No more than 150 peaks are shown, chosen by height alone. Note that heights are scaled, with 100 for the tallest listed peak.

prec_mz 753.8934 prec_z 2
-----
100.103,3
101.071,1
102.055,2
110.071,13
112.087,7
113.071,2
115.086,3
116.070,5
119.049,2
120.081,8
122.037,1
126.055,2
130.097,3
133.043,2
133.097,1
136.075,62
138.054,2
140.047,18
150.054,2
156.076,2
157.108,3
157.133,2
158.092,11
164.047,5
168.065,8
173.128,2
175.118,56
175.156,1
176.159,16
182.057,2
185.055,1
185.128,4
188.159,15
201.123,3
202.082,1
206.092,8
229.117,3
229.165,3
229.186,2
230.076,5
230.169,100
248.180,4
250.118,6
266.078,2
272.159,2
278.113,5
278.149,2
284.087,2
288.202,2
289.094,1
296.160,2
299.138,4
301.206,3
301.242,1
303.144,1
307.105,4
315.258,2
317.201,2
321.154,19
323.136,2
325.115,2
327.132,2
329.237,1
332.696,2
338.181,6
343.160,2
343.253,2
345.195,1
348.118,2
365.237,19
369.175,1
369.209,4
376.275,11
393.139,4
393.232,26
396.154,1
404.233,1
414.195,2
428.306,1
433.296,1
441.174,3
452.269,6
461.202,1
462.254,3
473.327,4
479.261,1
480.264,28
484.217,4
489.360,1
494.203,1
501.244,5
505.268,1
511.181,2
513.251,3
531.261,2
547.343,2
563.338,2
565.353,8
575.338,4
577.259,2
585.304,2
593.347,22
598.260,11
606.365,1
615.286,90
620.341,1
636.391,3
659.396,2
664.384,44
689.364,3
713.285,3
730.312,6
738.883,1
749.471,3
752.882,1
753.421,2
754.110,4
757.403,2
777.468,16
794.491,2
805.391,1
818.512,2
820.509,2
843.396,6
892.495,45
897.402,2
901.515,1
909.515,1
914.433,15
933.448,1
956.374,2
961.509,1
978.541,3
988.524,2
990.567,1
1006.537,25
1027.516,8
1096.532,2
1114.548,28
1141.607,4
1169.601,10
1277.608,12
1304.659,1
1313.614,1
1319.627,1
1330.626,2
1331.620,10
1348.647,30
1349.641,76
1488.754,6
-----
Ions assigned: imm. R-NH3 = 112.087, imm. Y = 136.075, y1-H2O = 157.108, IA-CO internal = 157.133, y1-NH3 = 158.092, SI-CO internal = 173.128, y1 = 175.118, IA internal = 185.128, SI internal = 201.123, DN-CO internal = 202.082, ID internal = 229.117, DN internal = 230.076, whole tag = 230.169, NY-CO internal = 250.118, SIA internal = 272.159, NY internal = 278.113, YY-CO internal = 299.138, y2-NH3 = 321.154, YY internal = 327.132, y2 = 338.181, IDN internal = 343.160, a1 = 365.237, DNY internal = 393.139, b1 = 393.232, AIDN internal = 414.195, NYY internal = 441.174, a2 = 452.269, b2-H2O = 462.254, b2 = 480.264, y3-NH3 = 484.217, y3 = 501.244, a3 = 565.353, b3-H2O = 575.338, b3 = 593.347, y4-NH3 = 598.260, y4 = 615.286, a4 = 636.391, b4 = 664.384, y5-NH3 = 713.285, y5 = 730.312, a5 = 749.471, b5 = 777.468, y6 = 843.396, b6 = 892.495, y7-NH3 = 897.402, y7 = 914.433, a7 = 978.541, b7-H2O = 988.524, b7 = 1006.537, y8 = 1027.516, y9-H2O = 1096.532, y9 = 1114.548, a8 = 1141.607, b8 = 1169.601
Assignment: (tmt)-YSIAIDNYYR
Est. probability: 99%
Molecular formula: C67[13C]4H104N15[15N]O20 | Precursor error: +0.3 ppm | Share of listed intensity explained: 66% | Bonds covered: 9 of 9 | Protein match: Peptide-N(4)-(N-acetyl-beta-glucosaminyl)asparagine amidase (NEMVEDRAFT_v1g129845, A7SSF4) | Residues: 472-481 | Organism: Nematostella vectensis | Order not shown by the fragments: none

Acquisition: The sample analysed here came from Nematostella vectensis. The sample: material: decellularized mesoglea (extracellular matrix). Digestion protease: trypsin. The instrument used was Q Exactive.